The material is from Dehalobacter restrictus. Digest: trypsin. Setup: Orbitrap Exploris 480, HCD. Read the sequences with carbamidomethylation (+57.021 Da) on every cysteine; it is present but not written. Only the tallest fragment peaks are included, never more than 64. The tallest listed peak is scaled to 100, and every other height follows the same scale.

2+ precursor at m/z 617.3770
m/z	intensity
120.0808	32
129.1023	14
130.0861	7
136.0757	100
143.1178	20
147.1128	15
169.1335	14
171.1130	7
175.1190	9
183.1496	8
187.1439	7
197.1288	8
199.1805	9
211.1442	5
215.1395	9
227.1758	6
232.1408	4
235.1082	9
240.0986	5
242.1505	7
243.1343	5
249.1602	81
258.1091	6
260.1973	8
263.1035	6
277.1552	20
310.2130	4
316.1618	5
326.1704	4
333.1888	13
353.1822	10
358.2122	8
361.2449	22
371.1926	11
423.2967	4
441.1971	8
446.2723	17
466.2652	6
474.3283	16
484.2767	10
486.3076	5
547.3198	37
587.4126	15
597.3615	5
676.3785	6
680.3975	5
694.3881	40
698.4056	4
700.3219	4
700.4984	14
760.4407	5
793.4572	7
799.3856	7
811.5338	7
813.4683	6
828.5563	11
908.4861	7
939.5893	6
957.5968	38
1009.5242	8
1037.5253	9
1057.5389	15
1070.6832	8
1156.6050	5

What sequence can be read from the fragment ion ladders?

The precursor ion (m/z 617.3770, charge 2+) has a neutral mass of 1232.739 Da.

We read the y series from the C-terminus, starting from water plus a proton (19.018):
y1 147.1128: +128.0950 = K
y2 260.1973: +113.0845 = L/I
y3 361.2449: +101.0476 = T
y4 474.3283: +113.0834 = L/I
y5 587.4126: +113.0843 = L/I
y6 700.4984: +113.0858 = L/I
y7 828.5563: +128.0579 = Q
y8 957.5968: +129.0405 = E
y9 1070.6832: +113.0864 = L/I
Delta (MH+ - last y): 163.06 = Y

The matching sequence is YLEQLLITLK, which has a calculated mass of 1232.738 Da. Telling L from I takes more than these masses.

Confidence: firm
Fragment ions:
ion	m/z
y1	147.1128
y2	260.1973
y3	361.2449
y4	474.3283
y5	587.4126
y6	700.4984
y7	828.5563
y8	957.5968
y9	1070.6832
b2	277.1552
y1-H2O	129.1023
y1-NH3	130.0861
y7-NH3	811.5338
y8-H2O	939.5893
a2	249.1602
internal IT-CO	187.1439
internal IT-H2O	197.1288
internal LL-CO	199.1805
internal IT	215.1395
internal LL	227.1758
internal EQ-H2O	240.0986
internal QL	242.1505
internal LE	243.1343
internal EQ	258.1091
internal LEQ-H2O	353.1822
internal LEQ	371.1926
internal LEQL	484.2767
immonium Y	136.0757